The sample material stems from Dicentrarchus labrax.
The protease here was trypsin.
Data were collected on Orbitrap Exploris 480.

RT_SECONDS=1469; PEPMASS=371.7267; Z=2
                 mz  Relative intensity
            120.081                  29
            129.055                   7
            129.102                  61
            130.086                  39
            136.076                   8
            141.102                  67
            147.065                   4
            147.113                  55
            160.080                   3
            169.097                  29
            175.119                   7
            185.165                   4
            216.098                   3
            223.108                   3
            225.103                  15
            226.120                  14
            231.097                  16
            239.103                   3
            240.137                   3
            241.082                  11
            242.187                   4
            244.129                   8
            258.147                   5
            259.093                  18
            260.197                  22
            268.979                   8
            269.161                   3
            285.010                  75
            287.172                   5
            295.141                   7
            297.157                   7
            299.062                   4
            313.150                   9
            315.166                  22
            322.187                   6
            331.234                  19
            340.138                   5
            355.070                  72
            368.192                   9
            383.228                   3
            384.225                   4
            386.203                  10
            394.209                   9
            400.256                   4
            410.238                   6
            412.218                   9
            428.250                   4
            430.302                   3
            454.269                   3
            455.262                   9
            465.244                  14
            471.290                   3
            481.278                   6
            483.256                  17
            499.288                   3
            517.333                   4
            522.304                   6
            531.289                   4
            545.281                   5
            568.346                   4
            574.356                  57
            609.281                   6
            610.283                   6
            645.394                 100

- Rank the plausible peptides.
  PAGSVALK
P(correct): 0.99

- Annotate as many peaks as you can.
  645.394 [y7], 141.102 [a2], 129.102 [y1-H2O], 574.356 [y6], 147.113 [y1], 130.086 [y1-NH3], 169.097 [b2], 260.197 [y2], 315.166 [internal AGSV], 331.234 [y3], 483.256 [b6], 465.244 [b6-H2O], 226.120 [b3], 394.209 [b5-H2O], 455.262 [a6], 313.150 [b4], 412.218 [b5], 244.129 [internal GSV], 295.141 [b4-H2O], 258.147 [internal SVA], 384.225 [a5], 242.187 [y2-H2O], 517.333 [y5], 430.302 [y4], 216.098 [internal AGS]

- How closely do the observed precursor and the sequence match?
  Theoretical m/z = 371.7265, thus error = +0.5 ppm.

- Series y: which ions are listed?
  y1, y2, y3, y4, y5, y6 and y7.